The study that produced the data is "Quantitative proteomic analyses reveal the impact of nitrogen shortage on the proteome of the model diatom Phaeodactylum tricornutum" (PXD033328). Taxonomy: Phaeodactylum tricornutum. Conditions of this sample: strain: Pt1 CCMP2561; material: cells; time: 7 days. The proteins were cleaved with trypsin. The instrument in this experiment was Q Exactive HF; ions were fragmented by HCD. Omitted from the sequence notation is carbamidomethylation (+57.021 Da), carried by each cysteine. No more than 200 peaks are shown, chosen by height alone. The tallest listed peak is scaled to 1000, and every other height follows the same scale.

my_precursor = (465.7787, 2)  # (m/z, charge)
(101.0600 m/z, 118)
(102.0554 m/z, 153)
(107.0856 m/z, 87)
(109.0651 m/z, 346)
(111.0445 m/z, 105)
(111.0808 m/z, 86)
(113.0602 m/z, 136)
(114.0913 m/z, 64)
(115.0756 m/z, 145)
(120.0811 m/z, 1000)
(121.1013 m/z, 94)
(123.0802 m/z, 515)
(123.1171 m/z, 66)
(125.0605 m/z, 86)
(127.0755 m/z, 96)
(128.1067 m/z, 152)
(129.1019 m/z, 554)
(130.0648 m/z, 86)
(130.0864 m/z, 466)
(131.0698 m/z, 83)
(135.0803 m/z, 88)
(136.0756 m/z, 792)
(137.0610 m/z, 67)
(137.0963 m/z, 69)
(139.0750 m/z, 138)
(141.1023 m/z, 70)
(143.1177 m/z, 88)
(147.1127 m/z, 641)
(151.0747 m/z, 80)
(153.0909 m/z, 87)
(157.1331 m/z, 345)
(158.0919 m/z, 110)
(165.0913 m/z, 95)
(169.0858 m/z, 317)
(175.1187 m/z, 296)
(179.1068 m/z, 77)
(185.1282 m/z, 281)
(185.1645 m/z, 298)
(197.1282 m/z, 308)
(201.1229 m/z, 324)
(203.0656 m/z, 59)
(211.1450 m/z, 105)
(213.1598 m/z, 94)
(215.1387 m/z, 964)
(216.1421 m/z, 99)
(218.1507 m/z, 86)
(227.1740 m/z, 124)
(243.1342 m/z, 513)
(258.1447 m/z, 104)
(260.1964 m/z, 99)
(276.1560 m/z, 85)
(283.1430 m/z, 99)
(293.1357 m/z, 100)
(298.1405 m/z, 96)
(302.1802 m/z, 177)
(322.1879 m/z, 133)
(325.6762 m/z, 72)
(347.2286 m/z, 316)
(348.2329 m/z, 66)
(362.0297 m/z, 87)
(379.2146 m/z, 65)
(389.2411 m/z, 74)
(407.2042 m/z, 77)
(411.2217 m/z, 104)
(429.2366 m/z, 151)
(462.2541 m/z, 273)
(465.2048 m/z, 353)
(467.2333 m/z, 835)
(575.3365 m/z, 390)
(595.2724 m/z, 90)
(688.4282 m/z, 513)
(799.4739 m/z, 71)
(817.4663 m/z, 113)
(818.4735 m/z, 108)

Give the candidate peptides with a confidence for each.
LEILDSIK
Confidence: very high, 99%

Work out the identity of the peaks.
- 102.0554: immonium E
- 129.1019: y1-18
- 130.0864: y1-17
- 147.1127: y1
- 215.1387: a2
- 216.1421: a2 M+1
- 243.1342: b2
- 260.1964: y2
- 347.2286: y3
- 348.2329: y3 M+1
- 429.2366: ILDS internal
- 462.2541: y4
- 575.3365: y5
- 688.4282: y6
- 817.4663: y7
- 818.4735: y7 M+1

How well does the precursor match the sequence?
Theoretical m/z = 465.7790, thus error = -0.5 ppm.